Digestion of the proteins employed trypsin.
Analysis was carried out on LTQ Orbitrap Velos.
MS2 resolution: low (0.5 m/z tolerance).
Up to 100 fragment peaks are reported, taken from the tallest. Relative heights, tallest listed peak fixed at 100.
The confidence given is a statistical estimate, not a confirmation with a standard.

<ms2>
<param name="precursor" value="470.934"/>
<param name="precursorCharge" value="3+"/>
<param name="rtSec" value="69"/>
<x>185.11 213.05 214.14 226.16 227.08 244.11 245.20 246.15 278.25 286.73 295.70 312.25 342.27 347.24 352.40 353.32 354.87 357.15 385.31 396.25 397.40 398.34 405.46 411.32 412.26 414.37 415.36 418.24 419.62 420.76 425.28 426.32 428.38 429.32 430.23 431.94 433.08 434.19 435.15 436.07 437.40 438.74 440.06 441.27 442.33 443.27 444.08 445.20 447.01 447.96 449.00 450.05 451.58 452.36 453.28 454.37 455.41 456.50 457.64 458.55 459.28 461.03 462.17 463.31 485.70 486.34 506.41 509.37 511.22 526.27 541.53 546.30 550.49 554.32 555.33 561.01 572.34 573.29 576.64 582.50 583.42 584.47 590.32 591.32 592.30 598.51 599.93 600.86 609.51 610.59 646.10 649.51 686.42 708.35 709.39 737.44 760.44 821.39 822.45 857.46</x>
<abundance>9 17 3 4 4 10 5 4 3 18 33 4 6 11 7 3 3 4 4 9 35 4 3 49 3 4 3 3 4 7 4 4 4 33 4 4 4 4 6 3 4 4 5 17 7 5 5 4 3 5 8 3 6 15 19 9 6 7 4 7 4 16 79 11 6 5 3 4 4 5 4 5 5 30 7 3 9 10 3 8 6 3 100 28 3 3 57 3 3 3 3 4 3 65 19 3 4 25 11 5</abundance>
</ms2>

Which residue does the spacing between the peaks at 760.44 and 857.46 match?
Between the peaks lies a gap of 97.02, matching proline (P), for which the residue mass is 97.05.

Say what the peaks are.
185.11 a2, 213.05 b2, 295.70 y5(2+), 312.25 b3, 347.24 y3, 411.32 b8(2+), 429.32 y8(2+), 441.27 b4, 462.17 y4, 463.31 y4 M+1, 554.32 b5, 555.33 b5 M+1, 572.34 y5-H2O, 573.29 y5-NH3, 590.32 y5, 591.32 y5 M+1, 599.93 y11(2+), 708.35 b7, 709.39 b7 M+1, 760.44 y7, 821.39 b8, 822.45 b8 M+1, 857.46 y8

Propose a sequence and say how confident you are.
1) IVVELPGIQDTAR - firm

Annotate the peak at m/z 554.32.
You are looking at b5 at m/z 554.32, which corresponds to the first 5 residues (IVVEL), charge 1+.

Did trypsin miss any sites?
Missed cleavages: none.

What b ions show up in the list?
b2, b3, b4, b5, b7 and b8.

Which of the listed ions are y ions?
y3, y4, y5, y7, y8 and y11.